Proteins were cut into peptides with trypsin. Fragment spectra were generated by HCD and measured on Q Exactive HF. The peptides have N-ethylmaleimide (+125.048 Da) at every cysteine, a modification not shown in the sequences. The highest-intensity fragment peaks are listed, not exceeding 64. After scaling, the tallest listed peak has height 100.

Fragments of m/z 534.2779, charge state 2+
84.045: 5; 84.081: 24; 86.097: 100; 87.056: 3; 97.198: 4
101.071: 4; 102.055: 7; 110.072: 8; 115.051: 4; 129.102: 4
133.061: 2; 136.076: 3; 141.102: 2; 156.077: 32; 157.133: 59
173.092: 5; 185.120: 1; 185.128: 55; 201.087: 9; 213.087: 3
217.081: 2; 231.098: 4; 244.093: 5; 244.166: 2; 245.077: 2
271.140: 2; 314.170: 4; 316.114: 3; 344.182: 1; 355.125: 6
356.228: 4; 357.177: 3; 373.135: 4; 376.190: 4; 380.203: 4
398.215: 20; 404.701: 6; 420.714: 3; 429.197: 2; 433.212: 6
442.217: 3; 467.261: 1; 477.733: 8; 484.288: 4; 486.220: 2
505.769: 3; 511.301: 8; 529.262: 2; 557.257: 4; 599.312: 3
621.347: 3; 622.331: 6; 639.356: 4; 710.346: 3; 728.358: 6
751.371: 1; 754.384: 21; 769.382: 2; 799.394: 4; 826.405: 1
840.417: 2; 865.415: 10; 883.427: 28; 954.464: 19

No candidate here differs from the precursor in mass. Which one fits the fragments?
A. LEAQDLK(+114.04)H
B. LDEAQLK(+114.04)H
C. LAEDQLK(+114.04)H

C, namely LAEDQLK(+114.04)H.

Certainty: 0.99
Fragment assignments:
- 156.08: y1
- 398.22: y2
- 511.30: y3
- 639.36: y4
- 754.38: y5
- 883.43: y6
- 442.22: y6++
- 954.46: y7
- 477.73: y7++
- 185.13: b2
- 314.17: b3
- 429.20: b4
- 557.26: b5
- 380.20: y2-H2O
- 621.35: y4-H2O
- 622.33: y4-NH3
- 865.42: y6-H2O
- 433.21: y6-H2O++
- 157.13: a2
- 529.26: a5
- 173.09: int. AE-CO
- 201.09: int. AE
- 217.08: int. ED-CO
- 244.09: int. DQ
- 245.08: int. ED
- 316.11: int. AED
- 355.13: int. EDQ-H2O
- 356.23: int. LK(+114.04)
- 357.18: int. DQL
- 373.14: int. EDQ
- 484.29: int. QLK(+114.04)
- 486.22: int. EDQL
- 599.31: int. DQLK(+114.04)
- 84.05: imm. E-H2O
- 86.10: imm. L/I
- 101.07: imm. Q
- 102.06: imm. E
- 110.07: imm. H